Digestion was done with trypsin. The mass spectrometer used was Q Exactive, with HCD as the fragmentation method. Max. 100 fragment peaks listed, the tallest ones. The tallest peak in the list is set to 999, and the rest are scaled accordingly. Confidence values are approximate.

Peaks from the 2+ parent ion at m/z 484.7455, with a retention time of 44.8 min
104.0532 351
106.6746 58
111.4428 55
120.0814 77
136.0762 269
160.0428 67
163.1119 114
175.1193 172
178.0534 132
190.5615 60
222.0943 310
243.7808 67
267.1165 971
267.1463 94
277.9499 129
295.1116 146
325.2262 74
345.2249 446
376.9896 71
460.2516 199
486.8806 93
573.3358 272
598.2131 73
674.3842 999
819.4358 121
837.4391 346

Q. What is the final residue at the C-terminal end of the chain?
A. Arginine [R].

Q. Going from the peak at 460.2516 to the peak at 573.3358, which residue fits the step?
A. gap=113.0842; residue=leucine or isoleucine (L/I); residue mass=113.0841

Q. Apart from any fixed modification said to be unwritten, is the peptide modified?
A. None.

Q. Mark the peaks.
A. y1 = 175.12, y3 = 345.22, y4 = 460.25, y5 = 573.34, y6 = 674.38, b2 = 295.11, y7-18 = 819.44, a2 = 267.12, imm. M = 104.05, imm. Y = 136.08

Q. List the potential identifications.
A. MYTLDGLR
Match probability: 0.99
Other possibilities: none in contention

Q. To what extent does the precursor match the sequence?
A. The theoretical value, m/z 484.7471, yields a relative error of -3.4 ppm.